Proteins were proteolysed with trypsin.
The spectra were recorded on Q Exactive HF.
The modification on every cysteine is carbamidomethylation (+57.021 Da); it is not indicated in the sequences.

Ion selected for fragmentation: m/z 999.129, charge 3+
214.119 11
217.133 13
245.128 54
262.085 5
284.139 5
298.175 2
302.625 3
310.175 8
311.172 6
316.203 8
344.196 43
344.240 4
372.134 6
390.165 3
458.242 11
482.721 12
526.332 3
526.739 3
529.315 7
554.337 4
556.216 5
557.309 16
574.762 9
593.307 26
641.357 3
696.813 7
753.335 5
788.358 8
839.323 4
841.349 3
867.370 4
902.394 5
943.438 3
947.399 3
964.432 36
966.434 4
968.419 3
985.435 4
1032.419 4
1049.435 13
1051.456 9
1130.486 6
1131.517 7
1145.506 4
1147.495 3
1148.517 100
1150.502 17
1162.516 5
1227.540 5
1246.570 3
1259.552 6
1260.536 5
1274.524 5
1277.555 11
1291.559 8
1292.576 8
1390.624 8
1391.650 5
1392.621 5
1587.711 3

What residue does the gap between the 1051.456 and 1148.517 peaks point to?
gap=97.061; residue=proline (P); residue mass=97.053

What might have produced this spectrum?
NVPFVPISGFNGDNM[+15.9949]LEPSPNCPWYK, 0.99

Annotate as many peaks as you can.
310.175	y2 +YK
593.307	y4 +PW
753.335	y5 +C
867.370	y6 +N
964.432	y7 +P
482.721	y7(2+)
1051.456	y8 +S
1148.517	y9 +P
574.762	y9(2+)
1277.555	y10 +E
1390.624	y11 +L
1391.650	y24(2+)
214.119	b2 +NV
311.172	b3 +P
458.242	b4 +F
557.309	b5 +V
947.399	y7-NH3
1130.486	y9-H2O
1259.552	y10-H2O
1260.536	y10-NH3
1162.516	y20-H2O(2+)
1587.711	b15-H2O
529.315	a5
217.133	internal-PF-CO
245.128	internal-PF
262.085	internal-NM[+15.9949]
284.139	internal-PW
298.175	internal-PIS
344.196	internal-VPF
372.134	internal-PNC
554.337	internal-PFVPI
556.216	internal-PSPNC

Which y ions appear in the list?
y2, y4, y5, y6, y7, y8, y9, y10, y11 and y24.

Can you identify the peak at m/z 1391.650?
Assignment for m/z 1391.650: y24(2+), i.e. the last 24 residues (PFVPISGFNGDNMLEPSPNCPWYK), charge 2+.

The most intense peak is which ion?
m/z 1148.517, ion y9, the last 9 residues (PSPNCPWYK), charge 1+.

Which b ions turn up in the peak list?
b2, b3, b4 and b5.